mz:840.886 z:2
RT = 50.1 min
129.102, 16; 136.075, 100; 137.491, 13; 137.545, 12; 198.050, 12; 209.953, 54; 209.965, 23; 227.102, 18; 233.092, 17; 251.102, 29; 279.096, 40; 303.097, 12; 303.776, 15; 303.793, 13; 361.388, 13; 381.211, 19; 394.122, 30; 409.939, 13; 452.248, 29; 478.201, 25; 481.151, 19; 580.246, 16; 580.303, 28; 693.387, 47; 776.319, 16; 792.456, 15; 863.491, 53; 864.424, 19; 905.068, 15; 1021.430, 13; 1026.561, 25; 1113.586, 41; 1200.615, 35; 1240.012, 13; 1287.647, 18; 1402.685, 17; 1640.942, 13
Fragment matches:
ion	m/z
y(3)	381.211
y(4)	452.248
y(5)	580.303
y(6)	693.387
y(7)	792.456
y(8)	863.491
y(9)	1026.561
y(10)	1113.586
y(11)	1200.615
y(12)	1287.647
y(13)	1402.685
b(2)	279.096
b(3)	394.122
b(4)	481.151
y(1)-H2O	129.102
a(2)	251.102
imm. Y	136.075
Candidate peptides:
1) YDDSSSYAVLQAAYK | 0.99
Mods: none
Molecular formula: C75H109N17O27
From protein: Major antigen-like (LOC116302485, A0A6P8ILG1)
Precursor neutral mass: 1679.757 Da

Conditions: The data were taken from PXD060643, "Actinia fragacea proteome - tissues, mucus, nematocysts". organism=Actinia fragacea. Cleavage enzyme: trypsin. MS instrument: Q Exactive HF | fragmentation: HCD.